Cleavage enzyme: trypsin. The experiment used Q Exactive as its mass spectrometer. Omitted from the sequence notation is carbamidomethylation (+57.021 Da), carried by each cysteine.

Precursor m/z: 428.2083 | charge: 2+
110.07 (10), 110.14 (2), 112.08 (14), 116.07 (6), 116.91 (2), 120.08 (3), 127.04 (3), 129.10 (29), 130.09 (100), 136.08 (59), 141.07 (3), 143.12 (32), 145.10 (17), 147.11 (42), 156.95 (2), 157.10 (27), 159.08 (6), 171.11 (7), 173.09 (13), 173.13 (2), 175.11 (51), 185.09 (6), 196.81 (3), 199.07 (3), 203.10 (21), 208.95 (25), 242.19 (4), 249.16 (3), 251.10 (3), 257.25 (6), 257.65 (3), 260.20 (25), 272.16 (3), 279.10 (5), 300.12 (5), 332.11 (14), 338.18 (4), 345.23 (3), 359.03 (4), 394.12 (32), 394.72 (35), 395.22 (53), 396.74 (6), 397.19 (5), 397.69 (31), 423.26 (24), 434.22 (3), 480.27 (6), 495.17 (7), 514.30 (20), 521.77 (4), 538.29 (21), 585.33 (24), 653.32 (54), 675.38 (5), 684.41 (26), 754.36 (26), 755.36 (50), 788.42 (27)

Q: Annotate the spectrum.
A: 147.11 (y(1) +K), 260.20 (y(2) +L), 423.26 (y(3) +Y), 538.29 (y(4) +D), 653.32 (y(5) +D), 754.36 (y(6) +T), 203.10 (b(2) +TT), 129.10 (y(1)-H2O), 130.09 (y(1)-NH3), 242.19 (y(2)-H2O), 185.09 (b(2)-H2O), 300.12 (b(3)-H2O), 175.11 (a(2)), 279.10 (DY internal), 332.11 (TDD internal), 394.12 (DDY internal), 495.17 (TDDY internal), 136.08 (imm(Y))

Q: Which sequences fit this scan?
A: TTDDYLK (confidence 0.99)

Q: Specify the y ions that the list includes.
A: y1, y2, y3, y4, y5 and y6.

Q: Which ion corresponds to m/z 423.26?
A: The peak at m/z 423.26 belongs to y(3), i.e. the last 3 residues (YLK), charge 1+.

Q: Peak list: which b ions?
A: b2.